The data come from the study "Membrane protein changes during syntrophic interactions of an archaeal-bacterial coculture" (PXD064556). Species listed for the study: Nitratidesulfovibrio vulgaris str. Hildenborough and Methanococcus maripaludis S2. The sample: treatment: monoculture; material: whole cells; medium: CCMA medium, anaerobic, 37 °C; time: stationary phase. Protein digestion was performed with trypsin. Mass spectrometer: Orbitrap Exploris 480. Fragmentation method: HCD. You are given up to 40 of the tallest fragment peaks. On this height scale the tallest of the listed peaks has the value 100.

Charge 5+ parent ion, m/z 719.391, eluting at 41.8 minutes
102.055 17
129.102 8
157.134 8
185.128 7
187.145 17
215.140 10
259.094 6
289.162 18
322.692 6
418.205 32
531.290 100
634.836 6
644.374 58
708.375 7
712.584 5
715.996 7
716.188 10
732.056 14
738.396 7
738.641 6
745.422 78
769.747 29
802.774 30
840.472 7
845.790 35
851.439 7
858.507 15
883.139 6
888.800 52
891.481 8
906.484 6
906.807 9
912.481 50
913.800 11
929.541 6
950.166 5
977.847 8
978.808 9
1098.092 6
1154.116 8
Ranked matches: {"LANKLM(+15.99)ANQNNTGKKHETLAIVEEALTIIENR": "90%"}
Elemental formula: C153H262N46O51S | Theoretical neutral mass: 3591.9043 Da | Explained intensity: 83% | Backbone bonds with an ion: 13 of 31 | From protein: Small ribosomal subunit protein uS7 (rps7, Q6LXI3) | Neutral mass: 3591.919 Da | Order taken from the database: L1-A2, N3-L19, N31-R32
Labelled peaks:
y2 +NR: 289.16
y3 +E: 418.21
y4 +I: 531.29
y5 +I: 644.37
y5++: 322.69
y6 +T: 745.42
y7 +L: 858.51
y8 +A: 929.54
b2 +LA: 185.13
b19+++: 708.38
b20+++ +A: 732.06
b21++ +I: 1154.12
b21+++: 769.75
b22+++ +V: 802.77
b23+++ +E: 845.79
b24+++ +E: 888.80
b25+++ +A: 912.48
b26+++ +L: 950.17
a2: 157.13
int TL-CO: 187.15
int TL: 215.14
int EE: 259.09
E immonium: 102.06